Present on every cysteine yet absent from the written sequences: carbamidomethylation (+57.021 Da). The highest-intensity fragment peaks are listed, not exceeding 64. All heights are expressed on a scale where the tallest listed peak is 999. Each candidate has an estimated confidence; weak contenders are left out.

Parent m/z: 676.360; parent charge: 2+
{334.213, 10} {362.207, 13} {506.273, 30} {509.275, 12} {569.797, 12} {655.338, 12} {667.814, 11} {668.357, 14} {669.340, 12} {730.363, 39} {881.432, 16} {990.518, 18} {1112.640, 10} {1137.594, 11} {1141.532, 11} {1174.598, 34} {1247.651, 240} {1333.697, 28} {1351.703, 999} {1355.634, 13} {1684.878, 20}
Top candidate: K(+86.04)FFLSHPAYR (0.40); or something unlisted (0.60)
Observed mass: 1350.705 Da
Identified fragments: y4 at 506.27, y6 +SH at 730.36, y8 +FL at 990.52, y9 +F at 1137.59, b2 +K(+86.04)F at 362.21, b3 +F at 509.28, a2 at 334.21

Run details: Source species: Mus musculus. Experimental condition: material: kidney. Protease used: trypsin. The experiment used timsTOF Pro as its mass spectrometer. The peak lists were processed by MaxQuant, which moves fragments of known charge to their 1+ m/z.